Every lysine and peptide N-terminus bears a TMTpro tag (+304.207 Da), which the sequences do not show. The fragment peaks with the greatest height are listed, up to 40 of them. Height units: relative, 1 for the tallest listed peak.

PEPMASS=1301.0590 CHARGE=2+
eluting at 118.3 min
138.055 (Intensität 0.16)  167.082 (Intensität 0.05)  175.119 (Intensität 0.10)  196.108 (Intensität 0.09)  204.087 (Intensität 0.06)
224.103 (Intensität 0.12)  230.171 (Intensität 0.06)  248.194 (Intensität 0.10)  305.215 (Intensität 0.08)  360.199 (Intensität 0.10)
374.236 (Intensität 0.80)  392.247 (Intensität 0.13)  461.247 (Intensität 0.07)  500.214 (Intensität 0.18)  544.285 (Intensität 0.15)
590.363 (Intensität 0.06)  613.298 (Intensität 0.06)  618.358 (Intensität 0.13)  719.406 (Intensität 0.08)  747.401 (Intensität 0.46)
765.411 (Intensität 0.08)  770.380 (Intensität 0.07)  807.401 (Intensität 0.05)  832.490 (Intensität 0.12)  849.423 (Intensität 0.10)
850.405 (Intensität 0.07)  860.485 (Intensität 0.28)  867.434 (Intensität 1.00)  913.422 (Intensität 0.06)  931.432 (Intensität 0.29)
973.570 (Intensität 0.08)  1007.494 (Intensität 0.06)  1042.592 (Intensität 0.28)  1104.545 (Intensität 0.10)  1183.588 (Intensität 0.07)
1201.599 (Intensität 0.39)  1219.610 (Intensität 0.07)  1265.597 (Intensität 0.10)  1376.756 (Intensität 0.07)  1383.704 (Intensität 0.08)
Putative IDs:
* S(+79.97)PFEIIS(+79.97)PPAS(+79.97)PPEM(+15.99)TGQR [more likely than not, 80%]
Measured neutral mass: 2600.103 Da
Assigned peaks:
175.119,y_1
360.199,y_3
461.247,y_4
931.432,y_8
544.285,y_5-64
770.380,y_7-64
867.434,y_8-64
913.422,y_8-18
1265.597,y_12-98
618.358,b_3-98
747.401,b_4-98
860.485,b_5-98
973.570,b_6-98
305.215,tag ion

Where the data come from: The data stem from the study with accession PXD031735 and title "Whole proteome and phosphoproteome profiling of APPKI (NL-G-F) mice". Sample origin: Mus musculus. Experimental condition: material: brain. The protease here was trypsin. Instrument = Q Exactive HF; fragmentation = HCD.